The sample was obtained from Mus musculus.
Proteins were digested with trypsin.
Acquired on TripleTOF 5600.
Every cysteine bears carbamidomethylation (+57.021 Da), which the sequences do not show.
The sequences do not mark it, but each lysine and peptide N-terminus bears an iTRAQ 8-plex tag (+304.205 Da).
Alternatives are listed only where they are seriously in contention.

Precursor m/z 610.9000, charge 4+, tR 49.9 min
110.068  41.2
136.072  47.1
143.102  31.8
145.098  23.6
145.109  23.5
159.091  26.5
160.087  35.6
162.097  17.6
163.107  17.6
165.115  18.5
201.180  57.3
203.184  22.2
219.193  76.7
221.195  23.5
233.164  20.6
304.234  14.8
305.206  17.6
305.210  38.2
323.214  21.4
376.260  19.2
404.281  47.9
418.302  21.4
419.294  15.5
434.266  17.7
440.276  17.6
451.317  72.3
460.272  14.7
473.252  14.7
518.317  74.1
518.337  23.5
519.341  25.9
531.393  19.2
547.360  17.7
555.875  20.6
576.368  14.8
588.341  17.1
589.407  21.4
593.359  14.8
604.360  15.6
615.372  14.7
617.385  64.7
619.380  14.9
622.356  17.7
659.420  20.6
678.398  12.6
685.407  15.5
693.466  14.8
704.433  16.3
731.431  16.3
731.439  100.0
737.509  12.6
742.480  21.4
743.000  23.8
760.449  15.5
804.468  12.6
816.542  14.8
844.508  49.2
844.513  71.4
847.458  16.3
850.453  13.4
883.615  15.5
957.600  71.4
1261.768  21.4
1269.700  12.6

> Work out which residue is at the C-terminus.
That is lysine (K).

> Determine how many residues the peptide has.
Number of residues: 13.

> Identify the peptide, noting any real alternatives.
VNVNLLIFLLNKK (very strong, 99%)

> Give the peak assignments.
305.210 = whole tag, 404.281 = b1, 451.317 = y1, 518.317 = b2, 547.360 = y4-NH3++, 555.875 = y4++, 589.407 = a3, 617.385 = b3, 731.439 = b4, 844.513 = b5, 883.615 = y2, 957.600 = b6

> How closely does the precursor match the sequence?
The m/z should be 610.9000 in theory, so the error is 0.0 ppm.